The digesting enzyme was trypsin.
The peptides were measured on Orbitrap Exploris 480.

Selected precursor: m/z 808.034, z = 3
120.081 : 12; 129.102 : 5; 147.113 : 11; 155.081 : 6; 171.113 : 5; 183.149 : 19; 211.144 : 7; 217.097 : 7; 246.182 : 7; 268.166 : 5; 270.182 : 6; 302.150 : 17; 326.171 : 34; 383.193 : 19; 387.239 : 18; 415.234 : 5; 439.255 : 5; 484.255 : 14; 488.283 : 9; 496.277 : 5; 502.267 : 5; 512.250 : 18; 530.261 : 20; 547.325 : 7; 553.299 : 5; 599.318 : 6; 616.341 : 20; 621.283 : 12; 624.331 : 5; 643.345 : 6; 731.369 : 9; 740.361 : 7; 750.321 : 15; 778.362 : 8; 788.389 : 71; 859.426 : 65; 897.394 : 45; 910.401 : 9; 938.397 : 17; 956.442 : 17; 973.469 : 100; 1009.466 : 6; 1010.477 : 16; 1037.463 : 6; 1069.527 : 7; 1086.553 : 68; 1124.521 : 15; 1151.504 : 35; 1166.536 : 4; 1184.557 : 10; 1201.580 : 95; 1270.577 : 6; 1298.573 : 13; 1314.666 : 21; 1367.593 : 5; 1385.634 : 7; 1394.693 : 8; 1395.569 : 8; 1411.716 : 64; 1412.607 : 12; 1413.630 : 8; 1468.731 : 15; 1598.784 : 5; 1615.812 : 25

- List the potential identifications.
  VAEHFGHC(+57.02)VNFNIFETEESR
Est. probability: 99%

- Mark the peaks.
  120.081 -> Imm-F | 171.113 -> b2 | 621.283 -> y5 | 750.321 -> y6 | 778.362 -> b7 | 897.394 -> y7 | 910.401 -> a8 | 938.397 -> b8 | 1009.466 -> a9 | 1010.477 -> y8 | 1037.463 -> b9 | 1124.521 -> y9 | 1151.504 -> b10 | 1270.577 -> a11 | 1298.573 -> b11 | 1385.634 -> y11 | 1412.607 -> b12
Looks chimeric with: FGPLDLNAGDQNQVK (2+, m/z 808.41): 147.113 -> y1 | 246.182 -> y2 | 302.150 -> b3 | 415.234 -> b4 | 488.283 -> y4 | 530.261 -> b5 | 616.341 -> y5 | 643.345 -> b6 | 731.369 -> y6 | 788.389 -> y7 | 859.426 -> y8 | 973.469 -> y9 | 1086.553 -> y10 | 1201.580 -> y11 | 1314.666 -> y12 | 1411.716 -> y13 | 1468.731 -> y14